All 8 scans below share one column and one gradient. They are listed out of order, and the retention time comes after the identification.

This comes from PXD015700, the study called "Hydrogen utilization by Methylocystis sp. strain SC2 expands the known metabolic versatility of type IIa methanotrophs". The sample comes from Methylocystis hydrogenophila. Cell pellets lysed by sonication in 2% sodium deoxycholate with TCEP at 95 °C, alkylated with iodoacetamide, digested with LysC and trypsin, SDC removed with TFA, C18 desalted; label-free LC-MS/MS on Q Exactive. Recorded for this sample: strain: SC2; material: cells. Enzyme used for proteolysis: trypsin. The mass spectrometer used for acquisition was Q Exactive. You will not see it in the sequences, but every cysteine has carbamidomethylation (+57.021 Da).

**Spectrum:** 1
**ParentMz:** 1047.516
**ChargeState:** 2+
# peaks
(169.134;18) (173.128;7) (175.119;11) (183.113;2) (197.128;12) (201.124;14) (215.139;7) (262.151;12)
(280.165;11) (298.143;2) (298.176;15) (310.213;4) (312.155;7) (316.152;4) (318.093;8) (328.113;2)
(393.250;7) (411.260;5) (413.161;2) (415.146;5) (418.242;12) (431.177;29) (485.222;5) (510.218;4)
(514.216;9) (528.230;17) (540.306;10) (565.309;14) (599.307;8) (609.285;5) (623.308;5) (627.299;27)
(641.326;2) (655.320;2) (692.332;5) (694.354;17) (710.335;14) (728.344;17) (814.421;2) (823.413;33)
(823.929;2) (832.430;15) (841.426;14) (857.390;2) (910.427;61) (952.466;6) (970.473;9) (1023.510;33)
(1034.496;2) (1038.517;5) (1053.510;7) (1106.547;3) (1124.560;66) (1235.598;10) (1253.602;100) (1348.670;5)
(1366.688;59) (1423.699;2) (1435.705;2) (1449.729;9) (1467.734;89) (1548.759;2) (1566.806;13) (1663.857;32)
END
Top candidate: LSDDPVTLETLSEEFGVSR [0.99]
Fragment annotation: [(175.12, "y1 +R"), (262.15, "y2 +S"), (418.24, "y4 +GV"), (565.31, "y5 +F"), (694.35, "y6 +E"), (910.43, "y8 +SE"), (1023.51, "y9 +L"), (1124.56, "y10 +T"), (1253.60, "y11 +E"), (1366.69, "y12 +L"), (1467.73, "y13 +T"), (1566.81, "y14 +V"), (1663.86, "y15 +P"), (832.43, "y15++"), (201.12, "b2 +LS"), (316.15, "b3 +D"), (431.18, "b4 +D"), (528.23, "b5 +P"), (627.30, "b6 +V"), (728.34, "b7 +T"), (841.43, "b8 +L"), (970.47, "b9 +E"), (1106.55, "y10-H2O"), (1235.60, "y11-H2O"), (1348.67, "y12-H2O"), (1449.73, "y13-H2O"), (183.11, "b2-H2O"), (298.14, "b3-H2O"), (510.22, "b5-H2O"), (609.29, "b6-H2O"), (710.34, "b7-H2O"), (823.41, "b8-H2O"), (952.47, "b9-H2O"), (1053.51, "b10-H2O"), (173.13, "a2"), (599.31, "a6"), (1038.52, "precursor-H2O++"), (169.13, "internal PV-CO"), (197.13, "internal PV"), (215.14, "internal TL"), (280.17, "internal PVT-H2O"), (298.18, "internal PVT"), (312.16, "internal DPV"), (318.09, "internal SDD"), (328.11, "internal DDP"), (411.26, "internal PVTL"), (415.15, "internal SDDP"), (540.31, "internal PVTLE")]
RT (min): 104.8

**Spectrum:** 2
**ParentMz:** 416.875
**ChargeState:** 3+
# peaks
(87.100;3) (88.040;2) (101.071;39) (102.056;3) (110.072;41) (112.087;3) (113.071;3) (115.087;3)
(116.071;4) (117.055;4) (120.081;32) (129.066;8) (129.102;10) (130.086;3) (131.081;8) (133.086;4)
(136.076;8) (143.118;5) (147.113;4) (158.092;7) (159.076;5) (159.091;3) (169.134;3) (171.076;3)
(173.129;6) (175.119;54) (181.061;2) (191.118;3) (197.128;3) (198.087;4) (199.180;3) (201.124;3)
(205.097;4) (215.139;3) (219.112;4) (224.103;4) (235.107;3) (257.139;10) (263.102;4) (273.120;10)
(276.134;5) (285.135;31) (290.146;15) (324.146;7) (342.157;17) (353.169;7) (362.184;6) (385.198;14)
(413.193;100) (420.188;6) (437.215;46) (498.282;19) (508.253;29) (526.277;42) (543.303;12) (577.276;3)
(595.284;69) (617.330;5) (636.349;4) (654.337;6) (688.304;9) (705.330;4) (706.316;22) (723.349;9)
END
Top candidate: HFGALQSAFDR [0.99]
Fragment annotation: [(175.12, "y1 +R"), (290.15, "y2 +D"), (437.22, "y3 +F"), (219.11, "y3++"), (508.25, "y4 +A"), (595.28, "y5 +S"), (723.35, "y6 +Q"), (285.14, "b2 +HF"), (342.16, "b3 +G"), (413.19, "b4 +A"), (526.28, "b5 +L"), (654.34, "b6 +Q"), (158.09, "y1-NH3"), (273.12, "y2-NH3"), (420.19, "y3-NH3"), (577.28, "y5-H2O"), (705.33, "y6-H2O"), (706.32, "y6-NH3"), (353.17, "y6-H2O++"), (324.15, "b3-H2O"), (362.18, "b7-H2O++"), (257.14, "a2"), (385.20, "a4"), (498.28, "a5"), (129.07, "internal GA"), (131.08, "internal SA-CO"), (159.08, "internal SA"), (205.10, "internal FG"), (235.11, "internal FD-CO"), (263.10, "internal FD"), (276.13, "internal FGA"), (88.04, "imm D"), (101.07, "imm Q"), (110.07, "imm H"), (112.09, "imm R-NH3"), (120.08, "imm F")]
RT (min): 52.8

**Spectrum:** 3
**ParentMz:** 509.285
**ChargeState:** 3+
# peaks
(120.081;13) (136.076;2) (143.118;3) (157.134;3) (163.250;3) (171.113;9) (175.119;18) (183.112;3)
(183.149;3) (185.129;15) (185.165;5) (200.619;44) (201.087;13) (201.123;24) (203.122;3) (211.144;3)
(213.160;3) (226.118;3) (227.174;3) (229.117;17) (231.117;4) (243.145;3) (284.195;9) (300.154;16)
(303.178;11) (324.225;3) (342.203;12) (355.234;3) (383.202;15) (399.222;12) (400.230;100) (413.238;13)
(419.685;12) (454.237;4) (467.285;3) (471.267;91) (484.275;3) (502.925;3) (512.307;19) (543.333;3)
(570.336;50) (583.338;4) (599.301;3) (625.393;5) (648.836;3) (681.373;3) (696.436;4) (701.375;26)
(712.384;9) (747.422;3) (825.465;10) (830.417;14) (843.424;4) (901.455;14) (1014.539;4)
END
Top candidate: LDLAVIAEMVAPGAR [0.99]
Fragment annotation: [(175.12, "y1 +R"), (303.18, "y3 +GA"), (400.23, "y4 +P"), (200.62, "y4++"), (471.27, "y5 +A"), (570.34, "y6 +V"), (701.38, "y7 +M"), (830.42, "y8 +E"), (901.46, "y9 +A"), (1014.54, "y10 +I"), (229.12, "b2 +LD"), (342.20, "b3 +L"), (413.24, "b4 +A"), (512.31, "b5 +V"), (625.39, "b6 +I"), (696.44, "b7 +A"), (825.47, "b8 +E"), (383.20, "y4-NH3"), (454.24, "y5-NH3"), (201.12, "a2"), (143.12, "internal AV-CO"), (157.13, "internal LA-CO"), (171.11, "internal AV"), (185.13, "internal LA"), (185.17, "internal VI-CO"), (201.09, "internal AE"), (203.12, "internal MV-CO"), (213.16, "internal VI"), (226.12, "internal APG"), (231.12, "internal MV"), (284.20, "internal LAV"), (300.15, "internal DLA"), (355.23, "internal AVIA"), (399.22, "internal DLAV")]
RT (min): 114.8

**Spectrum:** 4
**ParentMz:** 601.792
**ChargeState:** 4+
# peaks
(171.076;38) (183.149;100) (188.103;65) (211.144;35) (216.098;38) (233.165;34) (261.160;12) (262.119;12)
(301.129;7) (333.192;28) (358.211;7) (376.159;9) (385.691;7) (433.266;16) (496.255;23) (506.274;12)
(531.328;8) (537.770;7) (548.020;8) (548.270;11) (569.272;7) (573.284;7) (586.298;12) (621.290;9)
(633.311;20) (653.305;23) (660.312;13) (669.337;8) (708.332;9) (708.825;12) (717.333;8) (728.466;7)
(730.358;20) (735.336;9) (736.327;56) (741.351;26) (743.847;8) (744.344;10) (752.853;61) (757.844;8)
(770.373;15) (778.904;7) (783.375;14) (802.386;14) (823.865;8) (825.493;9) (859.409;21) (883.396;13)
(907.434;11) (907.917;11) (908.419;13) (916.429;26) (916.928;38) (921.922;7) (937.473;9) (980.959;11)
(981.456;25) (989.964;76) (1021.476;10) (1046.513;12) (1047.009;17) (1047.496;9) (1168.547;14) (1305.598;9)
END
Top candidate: NTPIFNNVAQHFNHHHYWK [0.99]
Fragment annotation: [(333.19, "y2 +WK"), (496.26, "y3 +Y"), (633.31, "y4 +H"), (770.37, "y5 +H"), (385.69, "y5++"), (907.43, "y6 +H"), (1021.48, "y7 +N"), (1168.55, "y8 +F"), (1305.60, "y9 +H"), (653.31, "y9++"), (717.33, "y10++ +Q"), (752.85, "y11++ +A"), (802.39, "y12++ +V"), (859.41, "y13++ +N"), (916.43, "y14++ +N"), (989.96, "y15++ +F"), (660.31, "y15+++"), (1046.51, "y16++ +I"), (730.36, "y17+++ +P"), (548.02, "y17++++"), (573.28, "y18++++ +T"), (216.10, "b2 +NT"), (708.83, "y10-NH3++"), (744.34, "y11-NH3++"), (907.92, "y14-NH3++"), (981.46, "y15-NH3++"), (669.34, "b6-H2O"), (783.38, "b7-H2O"), (188.10, "a2"), (183.15, "internal PI-CO"), (211.14, "internal PI"), (233.17, "internal IF-CO"), (261.16, "internal IF"), (262.12, "internal FN"), (301.13, "internal HY"), (358.21, "internal PIF"), (376.16, "internal FNN"), (586.30, "internal PIFNN"), (548.27, "y17++++ 13C"), (908.42, "y14-NH3++ 13C"), (916.93, "y14++ 13C"), (1047.01, "y16++ 13C")]
RT (min): 59.6

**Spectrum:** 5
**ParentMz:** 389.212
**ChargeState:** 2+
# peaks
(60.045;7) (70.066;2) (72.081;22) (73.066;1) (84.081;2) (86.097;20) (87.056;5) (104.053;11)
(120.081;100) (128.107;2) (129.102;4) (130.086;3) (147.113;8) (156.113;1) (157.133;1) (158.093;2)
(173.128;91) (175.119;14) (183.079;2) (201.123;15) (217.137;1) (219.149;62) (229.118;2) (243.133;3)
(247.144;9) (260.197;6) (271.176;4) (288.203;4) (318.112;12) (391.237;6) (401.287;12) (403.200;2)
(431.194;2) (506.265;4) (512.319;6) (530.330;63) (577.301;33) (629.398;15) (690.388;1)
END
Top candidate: SLADMLK [0.99]
Fragment annotation: [(147.11, "y1 +K"), (260.20, "y2 +L"), (391.24, "y3 +M"), (506.27, "y4 +D"), (577.30, "y5 +A"), (690.39, "y6 +L"), (201.12, "b2 +SL"), (129.10, "y1-H2O"), (130.09, "y1-NH3"), (60.05, "a1"), (173.13, "a2"), (318.11, "internal ADM"), (431.19, "internal LADM"), (84.08, "imm K-NH3"), (86.10, "imm L/I"), (104.05, "imm M")]
RT (min): 60.5

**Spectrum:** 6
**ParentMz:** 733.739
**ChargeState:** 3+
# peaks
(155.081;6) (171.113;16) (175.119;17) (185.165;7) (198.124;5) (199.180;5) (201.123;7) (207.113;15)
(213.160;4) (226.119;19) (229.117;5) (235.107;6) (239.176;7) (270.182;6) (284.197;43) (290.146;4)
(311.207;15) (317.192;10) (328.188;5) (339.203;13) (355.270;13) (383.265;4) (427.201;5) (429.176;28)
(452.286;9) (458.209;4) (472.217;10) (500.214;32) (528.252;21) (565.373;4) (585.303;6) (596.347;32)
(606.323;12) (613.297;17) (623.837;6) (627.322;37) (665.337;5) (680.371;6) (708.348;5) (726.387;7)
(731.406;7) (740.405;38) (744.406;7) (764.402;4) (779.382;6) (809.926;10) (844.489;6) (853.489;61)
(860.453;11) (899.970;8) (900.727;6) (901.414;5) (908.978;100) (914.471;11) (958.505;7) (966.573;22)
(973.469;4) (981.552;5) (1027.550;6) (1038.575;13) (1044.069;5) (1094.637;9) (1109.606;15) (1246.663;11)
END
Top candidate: IGLVPTMGALHAGHLSLVDAAR [0.99]
Fragment annotation: [(175.12, "y1 +R"), (317.19, "y3 +AA"), (731.41, "y7"), (844.49, "y8 +L"), (981.55, "y9 +H"), (1038.58, "y10 +G"), (1109.61, "y11 +A"), (1246.66, "y12 +H"), (623.84, "y12++"), (680.37, "y13++ +L"), (744.41, "y15++ +GA"), (809.93, "y16++ +M"), (860.45, "y17++ +T"), (908.98, "y18++ +P"), (958.51, "y19++ +V"), (171.11, "b2 +IG"), (284.20, "b3 +L"), (383.27, "b4 +V"), (899.97, "y18-H2O++"), (355.27, "a4"), (270.18, "internal GLV"), (328.19, "internal LVD"), (458.21, "internal PTMGA")]
RT (min): 85.1

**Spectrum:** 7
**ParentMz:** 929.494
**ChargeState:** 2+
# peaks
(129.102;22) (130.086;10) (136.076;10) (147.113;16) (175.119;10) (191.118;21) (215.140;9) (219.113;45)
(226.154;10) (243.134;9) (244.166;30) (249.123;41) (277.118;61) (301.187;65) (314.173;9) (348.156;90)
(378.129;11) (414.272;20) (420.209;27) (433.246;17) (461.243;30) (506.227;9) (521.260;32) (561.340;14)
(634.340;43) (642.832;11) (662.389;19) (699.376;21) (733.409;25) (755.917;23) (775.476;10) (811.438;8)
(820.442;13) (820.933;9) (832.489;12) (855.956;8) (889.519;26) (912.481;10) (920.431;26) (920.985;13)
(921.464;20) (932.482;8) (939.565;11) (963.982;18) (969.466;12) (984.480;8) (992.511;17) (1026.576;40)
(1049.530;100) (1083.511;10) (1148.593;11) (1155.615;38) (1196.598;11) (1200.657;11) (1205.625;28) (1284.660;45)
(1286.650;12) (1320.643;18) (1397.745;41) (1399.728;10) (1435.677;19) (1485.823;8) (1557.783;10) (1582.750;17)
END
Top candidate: FAEILEEHNITFIGPK [0.99]
Fragment annotation: [(147.11, "y1 +K"), (244.17, "y2 +P"), (301.19, "y3 +G"), (414.27, "y4 +I"), (561.34, "y5 +F"), (662.39, "y6 +T"), (775.48, "y7 +I"), (889.52, "y8 +N"), (1026.58, "y9 +H"), (1155.62, "y10 +E"), (1284.66, "y11 +E"), (642.83, "y11++"), (1397.75, "y12 +L"), (699.38, "y12++"), (755.92, "y13++ +I"), (820.44, "y14++ +E"), (855.96, "y15++ +A"), (219.11, "b2 +FA"), (348.16, "b3 +E"), (461.24, "b4 +I"), (969.47, "b8"), (1083.51, "b9 +N"), (1196.60, "b10 +I"), (1557.78, "b13 +TFI"), (129.10, "y1-H2O"), (130.09, "y1-NH3"), (226.15, "y2-H2O"), (811.44, "y14-H2O++"), (191.12, "a2"), (433.25, "a4"), (920.99, "precursor-NH3++"), (215.14, "internal IT"), (243.13, "internal EI"), (249.12, "internal TF"), (314.17, "internal AEI")]
RT (min): 83.7

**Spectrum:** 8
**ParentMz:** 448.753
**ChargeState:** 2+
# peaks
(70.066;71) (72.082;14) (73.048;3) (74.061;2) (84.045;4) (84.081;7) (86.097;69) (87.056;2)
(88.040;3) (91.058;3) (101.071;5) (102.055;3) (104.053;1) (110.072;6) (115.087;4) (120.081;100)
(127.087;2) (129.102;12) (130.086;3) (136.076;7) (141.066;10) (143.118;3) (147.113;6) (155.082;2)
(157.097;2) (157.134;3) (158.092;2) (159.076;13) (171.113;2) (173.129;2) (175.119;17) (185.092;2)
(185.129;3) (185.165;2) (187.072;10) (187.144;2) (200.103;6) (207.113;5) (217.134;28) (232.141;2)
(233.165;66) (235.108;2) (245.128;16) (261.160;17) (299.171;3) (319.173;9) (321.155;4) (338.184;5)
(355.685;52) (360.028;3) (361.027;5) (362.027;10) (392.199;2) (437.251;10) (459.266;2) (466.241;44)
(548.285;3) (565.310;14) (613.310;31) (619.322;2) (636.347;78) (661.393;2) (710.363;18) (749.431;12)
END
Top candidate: FLAQVYR [0.99]
Fragment annotation: [(175.12, "y1 +R"), (338.18, "y2 +Y"), (437.25, "y3 +V"), (565.31, "y4 +Q"), (636.35, "y5 +A"), (749.43, "y6 +L"), (261.16, "b2 +FL"), (158.09, "y1-NH3"), (321.16, "y2-NH3"), (548.29, "y4-NH3"), (619.32, "y5-NH3"), (233.17, "a2"), (157.13, "internal LA-CO"), (185.13, "internal LA"), (200.10, "internal AQ"), (299.17, "internal AQV"), (72.08, "imm V"), (84.05, "imm Q-NH3"), (86.10, "imm L/I"), (101.07, "imm Q"), (120.08, "imm F"), (136.08, "imm Y")]
RT (min): 48.3